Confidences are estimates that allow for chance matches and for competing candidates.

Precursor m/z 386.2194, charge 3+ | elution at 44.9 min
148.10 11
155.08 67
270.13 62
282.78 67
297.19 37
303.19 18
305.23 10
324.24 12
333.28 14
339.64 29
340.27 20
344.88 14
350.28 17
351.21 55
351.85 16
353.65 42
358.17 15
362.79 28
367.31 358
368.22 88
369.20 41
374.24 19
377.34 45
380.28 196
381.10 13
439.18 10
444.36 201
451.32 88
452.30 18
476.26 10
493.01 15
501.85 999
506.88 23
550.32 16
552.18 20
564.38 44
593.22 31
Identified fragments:
y1: 451.32
y2: 564.38
y2++: 282.78
y3++: 351.21
y4++: 444.36
y5++: 501.85
y6+++: 367.31
b2: 155.08
b3: 270.13
b5: 593.22
b5++: 297.19
b6++: 353.65
parent-H2O+++: 380.28
y1 isotope: 452.30
Plausible peptides:
1) GPDWHLK(+304.21) [0.99]
PTMs: a TMTpro tag on K7; Theoretical neutral mass: 1155.6361 Da; Share of listed intensity explained: 82%; Bonds covered: 6 of 6; Order taken from the database: none

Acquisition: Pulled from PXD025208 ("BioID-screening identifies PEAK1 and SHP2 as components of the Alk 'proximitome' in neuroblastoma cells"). The sample originates from Homo sapiens. Conditions of this sample: strain: neuroblastoma cell line expressing inducible ALK-BirA*; material: cells; extract: streptavidin pull-down of biotinylated proteins. Digested with trypsin. Instrument = Orbitrap Fusion Lumos; fragmentation = CID. MS2 resolution: low (0.5 m/z tolerance).